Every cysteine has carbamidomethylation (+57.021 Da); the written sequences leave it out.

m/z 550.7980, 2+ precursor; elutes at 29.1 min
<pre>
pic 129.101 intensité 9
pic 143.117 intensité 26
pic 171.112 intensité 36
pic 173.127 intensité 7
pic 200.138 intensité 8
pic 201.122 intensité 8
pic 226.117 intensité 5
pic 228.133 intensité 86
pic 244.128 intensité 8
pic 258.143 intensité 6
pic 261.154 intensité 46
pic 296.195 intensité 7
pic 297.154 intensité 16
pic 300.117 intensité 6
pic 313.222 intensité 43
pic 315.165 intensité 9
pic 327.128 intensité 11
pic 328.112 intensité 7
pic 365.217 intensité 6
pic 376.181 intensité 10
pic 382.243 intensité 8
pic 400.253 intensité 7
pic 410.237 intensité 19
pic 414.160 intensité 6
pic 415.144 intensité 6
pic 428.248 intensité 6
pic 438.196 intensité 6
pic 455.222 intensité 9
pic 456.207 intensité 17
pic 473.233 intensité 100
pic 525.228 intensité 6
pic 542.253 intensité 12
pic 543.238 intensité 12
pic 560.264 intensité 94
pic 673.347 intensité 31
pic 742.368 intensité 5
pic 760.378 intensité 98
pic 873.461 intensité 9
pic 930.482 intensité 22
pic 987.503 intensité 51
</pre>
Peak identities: 261.154 y2, 376.181 y3, 473.233 y4, 560.264 y5, 673.347 y6, 760.378 y7, 873.461 y8, 930.482 y9, 987.503 y10, 171.112 b2, 228.133 b3, 428.248 b5, 129.101 y1-H2O, 244.128 y2-NH3, 455.222 y4-H2O, 456.207 y4-NH3, 542.253 y5-H2O, 543.238 y5-NH3, 742.368 y7-H2O, 410.237 b5-H2O, 143.117 a2, 200.138 a3, 400.253 a5, 173.127 LS-CO internal, 201.122 LS internal, 258.143 GLS internal, 300.117 SPD internal, 315.165 GGLS internal, 327.128 PDN internal, 414.160 SPDN internal
Possible identities:
* LGGLSISPDNK: 99%
Calculated mass: 1099.5873 Da
Intensity explained: 88%
Bond coverage: 9 of 10
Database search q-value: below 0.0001
Protein match: Proline-specific endopeptidase (Fjoh_2556, A5FGU1)

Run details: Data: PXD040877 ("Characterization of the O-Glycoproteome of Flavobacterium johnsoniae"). Sample organism: Flavobacterium johnsoniae UW101. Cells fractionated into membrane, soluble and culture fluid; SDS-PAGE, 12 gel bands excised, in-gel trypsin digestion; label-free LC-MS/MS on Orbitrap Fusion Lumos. The proteins underwent trypsin digestion. Instrument = Orbitrap Fusion Lumos.